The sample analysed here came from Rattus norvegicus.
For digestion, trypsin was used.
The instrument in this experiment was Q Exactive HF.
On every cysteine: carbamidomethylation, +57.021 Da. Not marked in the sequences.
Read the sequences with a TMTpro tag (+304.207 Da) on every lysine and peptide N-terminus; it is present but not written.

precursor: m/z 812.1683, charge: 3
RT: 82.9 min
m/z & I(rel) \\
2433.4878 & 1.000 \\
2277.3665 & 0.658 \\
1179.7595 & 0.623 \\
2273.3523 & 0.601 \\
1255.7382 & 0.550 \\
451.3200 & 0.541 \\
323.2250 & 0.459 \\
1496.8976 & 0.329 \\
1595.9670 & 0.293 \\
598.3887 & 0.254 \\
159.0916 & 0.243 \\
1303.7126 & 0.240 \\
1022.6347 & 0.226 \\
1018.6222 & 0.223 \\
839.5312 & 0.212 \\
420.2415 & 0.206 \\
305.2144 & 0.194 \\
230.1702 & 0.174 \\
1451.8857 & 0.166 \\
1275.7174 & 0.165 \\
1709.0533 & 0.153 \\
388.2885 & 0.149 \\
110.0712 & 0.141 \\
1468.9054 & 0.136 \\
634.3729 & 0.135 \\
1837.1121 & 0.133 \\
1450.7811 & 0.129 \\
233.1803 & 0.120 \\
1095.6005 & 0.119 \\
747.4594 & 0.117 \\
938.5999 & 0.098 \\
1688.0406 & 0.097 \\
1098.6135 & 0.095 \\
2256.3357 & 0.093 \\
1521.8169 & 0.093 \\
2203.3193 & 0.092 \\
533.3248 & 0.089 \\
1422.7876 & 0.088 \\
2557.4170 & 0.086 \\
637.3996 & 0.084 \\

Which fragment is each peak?
451.3200 (y1) | 598.3887 (y2) | 839.5312 (y4) | 938.5999 (y5) | 1255.7382 (y8) | 1688.0406 (y9) | 420.2415 (b1) | 533.3248 (b2) | 634.3729 (b3) | 747.4594 (b4) | 1179.7595 (b5) | 1496.8976 (b8) | 1595.9670 (b9) | 1709.0533 (b10) | 1837.1121 (b11) | 1468.9054 (a8) | 305.2144 (tag ion)

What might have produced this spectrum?
1) DLTLKPGYVLQFK, 99%

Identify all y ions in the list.
y1, y2, y4, y5, y8 and y9.